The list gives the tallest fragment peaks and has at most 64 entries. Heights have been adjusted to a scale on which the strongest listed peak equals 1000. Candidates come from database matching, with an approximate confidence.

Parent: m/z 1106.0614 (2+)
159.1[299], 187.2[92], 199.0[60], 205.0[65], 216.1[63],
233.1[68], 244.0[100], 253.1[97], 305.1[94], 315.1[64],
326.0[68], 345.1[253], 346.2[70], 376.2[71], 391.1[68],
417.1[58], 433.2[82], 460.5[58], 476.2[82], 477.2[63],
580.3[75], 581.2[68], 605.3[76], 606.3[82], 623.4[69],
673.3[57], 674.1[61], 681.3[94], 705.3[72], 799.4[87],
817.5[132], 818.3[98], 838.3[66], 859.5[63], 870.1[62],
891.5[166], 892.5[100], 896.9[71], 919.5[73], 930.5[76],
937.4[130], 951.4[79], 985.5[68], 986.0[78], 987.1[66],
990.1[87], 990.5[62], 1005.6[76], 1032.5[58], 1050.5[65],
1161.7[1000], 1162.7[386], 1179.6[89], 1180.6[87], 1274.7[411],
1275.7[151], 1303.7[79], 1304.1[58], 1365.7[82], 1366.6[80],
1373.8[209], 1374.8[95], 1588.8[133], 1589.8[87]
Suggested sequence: TMWGFSQVLPIDTFKDPTK (confident, 99%)
Theoretical neutral mass: 2210.1082 Da | Mass error: +0.0 ppm | Explained intensity: 58% | Backbone bonds with an ion: 9 of 18 | Protein's organism: Arabidopsis thaliana | Neutral mass: 2210.108 Da | Residues the ladder does not order: T1-M2, S6-Q7, P10-I11, D12-D16, P17-K19
Identified fragments: y3 at 345.1; y8 at 951.4; y10 at 1161.7; y11 at 1274.7; y12 at 1373.8; y14 at 1588.8; y16(2+) at 896.9; y17(2+) at 990.1; b2 at 233.1; b4 at 476.2; b5 at 623.4; b7 at 838.3; b8 at 937.4; b9 at 1050.5; y15-H2O(2+) at 859.5; b5-H2O at 605.3; b5-NH3 at 606.3; b8-H2O at 919.5; b9-H2O at 1032.5; a2 at 205.0; a3 at 391.1; immonium W at 159.1; y10 13C at 1162.7; y11 13C at 1275.7; y12 13C at 1374.8; y14 13C at 1589.8

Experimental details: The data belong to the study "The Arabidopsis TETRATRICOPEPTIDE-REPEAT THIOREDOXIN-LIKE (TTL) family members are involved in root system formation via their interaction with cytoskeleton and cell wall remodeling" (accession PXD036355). Source species: Arabidopsis thaliana. Experimental condition: material: seedlings (2-week-old); extract: anti-GFP immunoprecipitate. The digesting enzyme was trypsin. MS used: Orbitrap Fusion. Fragments were measured at unit resolution, so match them within 0.5 m/z.